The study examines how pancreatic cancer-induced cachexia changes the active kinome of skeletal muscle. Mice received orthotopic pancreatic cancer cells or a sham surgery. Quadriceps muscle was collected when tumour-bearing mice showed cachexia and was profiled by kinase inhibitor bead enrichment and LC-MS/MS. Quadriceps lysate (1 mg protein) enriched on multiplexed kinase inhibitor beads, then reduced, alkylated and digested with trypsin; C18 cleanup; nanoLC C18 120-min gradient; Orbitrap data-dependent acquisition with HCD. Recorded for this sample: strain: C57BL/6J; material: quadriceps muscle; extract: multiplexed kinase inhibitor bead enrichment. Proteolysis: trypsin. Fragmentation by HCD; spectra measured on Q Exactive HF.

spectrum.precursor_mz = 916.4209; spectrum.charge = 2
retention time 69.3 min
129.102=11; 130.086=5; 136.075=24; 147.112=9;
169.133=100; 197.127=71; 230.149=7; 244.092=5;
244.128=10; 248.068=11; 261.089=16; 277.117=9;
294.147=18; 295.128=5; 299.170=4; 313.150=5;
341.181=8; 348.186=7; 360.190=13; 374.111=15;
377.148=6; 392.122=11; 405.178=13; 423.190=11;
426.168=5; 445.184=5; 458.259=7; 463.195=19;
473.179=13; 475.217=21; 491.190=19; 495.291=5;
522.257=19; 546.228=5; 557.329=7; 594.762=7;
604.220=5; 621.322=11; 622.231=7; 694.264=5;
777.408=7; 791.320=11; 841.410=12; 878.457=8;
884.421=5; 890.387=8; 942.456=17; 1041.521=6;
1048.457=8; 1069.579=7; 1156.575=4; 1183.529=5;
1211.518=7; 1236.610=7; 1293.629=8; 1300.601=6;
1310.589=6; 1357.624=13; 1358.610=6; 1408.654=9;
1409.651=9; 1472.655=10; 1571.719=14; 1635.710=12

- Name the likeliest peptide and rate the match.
  1. PVYDGGSDVTGYVVEM(ox)K (prob. 99%)

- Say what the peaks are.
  [(169.133, "a2"), (197.127, "b2"), (136.075, "Y immonium"), (475.217, "b4"), (522.257, "y4"), (294.147, "y2"), (942.456, "y8"), (1571.719, "y15-64"), (360.190, "b3"), (405.178, "y3-18"), (1357.624, "y13"), (841.410, "y7"), (1635.710, "y15"), (423.190, "y3"), (129.102, "y1-18"), (791.320, "b8"), (621.322, "y5"), (1472.655, "y14"), (277.117, "y2-17"), (1409.651, "b14"), (147.112, "y1"), (1408.654, "y14-64"), (1048.457, "b11"), (1293.629, "y13-64"), (890.387, "b9"), (878.457, "y8-64"), (458.259, "y4-64"), (1236.610, "y12-64"), (230.149, "y2-64"), (557.329, "y5-64"), (1211.518, "b12"), (777.408, "y7-64"), (1300.601, "y12"), (1041.521, "y9"), (1310.589, "b13"), (884.421, "parent-64^2"), (130.086, "y1-17"), (1183.529, "a12")]